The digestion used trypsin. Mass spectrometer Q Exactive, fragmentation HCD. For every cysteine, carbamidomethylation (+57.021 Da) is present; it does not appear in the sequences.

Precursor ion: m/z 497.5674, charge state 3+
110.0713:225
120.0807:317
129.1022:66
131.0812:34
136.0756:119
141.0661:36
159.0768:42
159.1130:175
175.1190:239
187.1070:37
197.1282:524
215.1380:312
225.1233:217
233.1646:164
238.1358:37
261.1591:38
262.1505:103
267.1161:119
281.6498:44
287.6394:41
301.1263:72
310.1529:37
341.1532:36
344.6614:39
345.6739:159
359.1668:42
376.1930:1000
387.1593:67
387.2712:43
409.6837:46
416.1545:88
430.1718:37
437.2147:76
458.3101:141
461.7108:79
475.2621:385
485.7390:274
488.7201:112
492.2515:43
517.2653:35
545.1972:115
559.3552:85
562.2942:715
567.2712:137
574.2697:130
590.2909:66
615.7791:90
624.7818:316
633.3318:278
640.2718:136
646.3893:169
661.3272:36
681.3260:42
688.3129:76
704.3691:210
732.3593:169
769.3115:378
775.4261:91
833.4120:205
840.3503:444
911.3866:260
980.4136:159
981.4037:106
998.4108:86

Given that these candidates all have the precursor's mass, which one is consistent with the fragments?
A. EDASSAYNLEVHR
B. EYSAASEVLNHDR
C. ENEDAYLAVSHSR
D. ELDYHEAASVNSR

Answer: D

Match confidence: high, 99%
Labelled peaks: {"175.1190": "y1", "262.1505": "y2", "376.1930": "y3", "475.2621": "y4", "238.1358": "y4^2", "562.2942": "y5", "281.6498": "y5^2", "633.3318": "y6", "704.3691": "y7", "833.4120": "y8", "485.7390": "y9^2", "567.2712": "y10^2", "624.7818": "y11^2", "681.3260": "y12^2", "359.1668": "y3-NH3", "615.7791": "y11-H2O^2", "225.1233": "b2-H2O", "640.2718": "b5-H2O", "769.3115": "b6-H2O", "840.3503": "b7-H2O", "911.3866": "b8-H2O", "215.1380": "a2", "131.0812": "int. AS-CO", "141.0661": "int. AS-H2O", "159.0768": "int. AS", "159.1130": "int. SV-CO", "187.1070": "int. SV", "416.1545": "int. DYH", "430.1718": "int. YHE", "545.1972": "int. DYHE", "110.0713": "Imm-H", "136.0756": "Imm-Y"}